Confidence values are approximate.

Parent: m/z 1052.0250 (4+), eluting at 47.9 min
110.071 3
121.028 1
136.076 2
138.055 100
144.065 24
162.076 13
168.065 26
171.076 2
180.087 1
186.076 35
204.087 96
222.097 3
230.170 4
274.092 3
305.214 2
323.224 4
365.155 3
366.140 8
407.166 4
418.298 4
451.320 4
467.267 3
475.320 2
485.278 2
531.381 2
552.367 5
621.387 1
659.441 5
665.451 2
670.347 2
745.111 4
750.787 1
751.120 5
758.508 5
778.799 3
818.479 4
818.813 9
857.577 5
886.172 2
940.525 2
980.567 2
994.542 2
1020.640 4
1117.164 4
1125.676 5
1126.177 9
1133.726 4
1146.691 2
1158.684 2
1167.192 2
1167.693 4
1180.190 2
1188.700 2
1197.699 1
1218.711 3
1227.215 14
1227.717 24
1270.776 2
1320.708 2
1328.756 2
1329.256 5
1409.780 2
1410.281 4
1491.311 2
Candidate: [TMTpro]-LLQVVYLHSNNITK[TMTpro] carrying about 1955 Da of N-glycan of unsettled composition (0.90)
Ion assignments:
- 451.320: y1+
- 552.367: y2+
- 665.451: y3+
- 980.567: y6+
- 418.298: b1+
- 531.381: b2+
- 659.441: b3+
- 758.508: b4+
- 857.577: b5+
- 1020.640: b6+
- 1133.726: b7+
- 1270.776: b8+
- 138.055: oxonium HexNAc fragment
- 144.065: oxonium HexNAc fragment
- 168.065: oxonium HexNAc-2H2O
- 186.076: oxonium HexNAc-H2O
- 204.087: oxonium HexNAc
- 274.092: oxonium NeuAc-H2O
- 366.140: oxonium HexHexNAc
- 750.787: Y0+++
- 818.479: Y1+++
- 886.172: Y2+++
- 1125.676: Y0++
- 1227.215: Y1++
- 1328.756: Y2++
- 1409.780: Y3++
- 110.071: imm. H
- 136.076: imm. Y
- 305.214: intact tag
- 818.813: Y1+++ isotope
- 1126.177: Y0++ isotope
- 1227.717: Y1++ isotope
- 1329.256: Y2++ isotope
- 1410.281: Y3++ isotope

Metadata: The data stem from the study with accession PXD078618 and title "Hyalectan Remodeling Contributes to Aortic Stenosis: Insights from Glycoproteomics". The sample comes from Homo sapiens. Recorded for this sample: material: aortic valve leaflet; extract: guanidine HCl extract, glycopeptide enriched (HILIC-Z); multiplexed groups: control valve, noncalcified and calcified regions of diseased valve, pooled reference. Enzyme used for proteolysis: trypsin. Run on Orbitrap Ascend, fragmented with HCD.